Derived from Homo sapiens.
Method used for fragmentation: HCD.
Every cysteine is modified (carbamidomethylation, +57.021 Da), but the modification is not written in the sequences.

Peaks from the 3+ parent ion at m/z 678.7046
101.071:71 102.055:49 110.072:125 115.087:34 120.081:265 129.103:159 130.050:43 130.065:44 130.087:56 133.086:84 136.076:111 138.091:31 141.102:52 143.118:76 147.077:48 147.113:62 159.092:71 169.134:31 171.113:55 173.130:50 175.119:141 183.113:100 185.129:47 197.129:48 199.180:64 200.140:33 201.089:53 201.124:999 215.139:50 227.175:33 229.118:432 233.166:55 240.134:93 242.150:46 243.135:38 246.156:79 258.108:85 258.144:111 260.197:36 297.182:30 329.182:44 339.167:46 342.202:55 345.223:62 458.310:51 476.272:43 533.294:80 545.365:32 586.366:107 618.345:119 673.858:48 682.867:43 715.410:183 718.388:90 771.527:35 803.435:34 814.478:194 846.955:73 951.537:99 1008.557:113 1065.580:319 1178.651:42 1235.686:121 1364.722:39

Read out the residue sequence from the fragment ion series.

The neutral mass is 2033.092 Da for the 3+ precursor at m/z 678.7046.

Reading the y ions from the C-terminus, with water plus a proton (19.018) as the start:
y1 175.119: +156.101 = R
y2 246.156: +71.037 = A
y3 345.223: +99.067 = V
y4 458.310: +113.087 = L/I
y5 586.366: +128.056 = Q
y6 715.410: +129.044 = E
y7 814.478: +99.068 = V
y8 951.537: +137.059 = H
y9 1008.557: +57.020 = G
y10 1065.580: +57.023 = G
y12 1235.686: +170.106 = a gap, perhaps A + V, or G + L/I
y13 1364.722: +129.036 = E
Taking the last y ion from MH+ leaves 669.38 = a stretch that the mass alone does not identify

b ladder (N-terminus first), start = proton (1.007):
b2 229.118: +228.111 = a gap, perhaps D + L/I, or E + V, or M + P
b3 342.202: +113.084 = L/I

From b 342.202, y 1364.722 and the neutral mass: 328.18 = a stretch that the mass alone does not identify

The steps fix (228.111 Da)L(328.18 Da)E(170.106 Da)GGHVEQLVAR, where a mass stands for residues that they leave open. I and L are not distinguished.

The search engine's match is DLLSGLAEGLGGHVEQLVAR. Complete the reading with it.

228.111 Da is DL, whose residues add up to 228.111.
328.18 Da is SGLA, whose residues add up to 328.175.
170.106 Da is GL, whose residues add up to 170.106.
The peptide's calculated mass is 2033.091 Da.

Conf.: firm
Fragment matches: 175.119 y1, 246.156 y2, 345.223 y3, 458.310 y4, 586.366 y5, 715.410 y6, 814.478 y7, 951.537 y8, 476.272 y8²⁺, 1008.557 y9, 1065.580 y10, 533.294 y10²⁺, 1235.686 y12, 618.345 y12²⁺, 1364.722 y13, 682.867 y13²⁺, 718.388 y14²⁺, 803.435 y16²⁺, 846.955 y17²⁺, 229.118 b2, 342.202 b3, 673.858 y13-H2O²⁺, 201.124 a2, 143.118 internal GL-CO, 171.113 internal GL, 185.129 internal LA, 199.180 internal LL-CO, 227.175 internal LL, 240.134 internal LSG-H2O, 242.150 internal QL, 258.108 internal EQ, 258.144 internal LSG, 329.182 internal SGLA, 101.071 imm. Q, 102.055 imm. E, 110.072 imm. H